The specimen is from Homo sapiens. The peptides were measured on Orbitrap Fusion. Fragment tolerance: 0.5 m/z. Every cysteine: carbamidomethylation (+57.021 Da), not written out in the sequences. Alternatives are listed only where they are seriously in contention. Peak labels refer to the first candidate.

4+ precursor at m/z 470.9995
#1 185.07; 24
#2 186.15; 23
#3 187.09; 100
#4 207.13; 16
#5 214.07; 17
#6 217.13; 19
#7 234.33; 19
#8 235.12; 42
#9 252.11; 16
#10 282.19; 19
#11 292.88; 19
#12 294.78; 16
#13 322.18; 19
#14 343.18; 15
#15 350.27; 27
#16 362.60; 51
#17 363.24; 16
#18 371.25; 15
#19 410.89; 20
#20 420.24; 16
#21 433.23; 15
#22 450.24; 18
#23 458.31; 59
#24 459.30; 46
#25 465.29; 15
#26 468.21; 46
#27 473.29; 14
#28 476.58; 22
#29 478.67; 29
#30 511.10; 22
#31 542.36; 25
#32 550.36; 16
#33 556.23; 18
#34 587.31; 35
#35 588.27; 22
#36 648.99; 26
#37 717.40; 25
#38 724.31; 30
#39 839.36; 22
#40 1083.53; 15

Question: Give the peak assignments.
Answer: a(2)+ 187.09, b(6)++ 350.27, y(6)++ or a(4)+ 420.24, y(10)+++ 433.23, y(3)+ 458.31, b(8)++ 465.29, y(7)++ 476.58, y(11)+++ 478.67, y(12)+++ 511.10, y(8)++ 542.36, y(4)+ 587.31, y(10)++ 648.99, y(11)++ 717.40, y(5)+ 724.31, y(6)+ 839.36, y(8)+ 1083.53

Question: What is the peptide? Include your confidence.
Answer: DVK(+8.01)PHNVMIDHEHR(+10.01)K(+8.01) [99%]

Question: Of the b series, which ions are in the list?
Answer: b6 and b8.

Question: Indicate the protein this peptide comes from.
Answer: Casein kinase II subunit alpha (CSNK2A1, P68400), residues 156 to 170 (other genes whose proteins hold it: 1).

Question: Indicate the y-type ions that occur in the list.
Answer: y3, y4, y5, y6, y7, y8, y10, y11 and y12.

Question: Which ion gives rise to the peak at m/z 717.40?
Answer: Ion y(11)++ is the peak at m/z 717.40: the last 11 residues (HNVMIDHEHRK), charge 2+.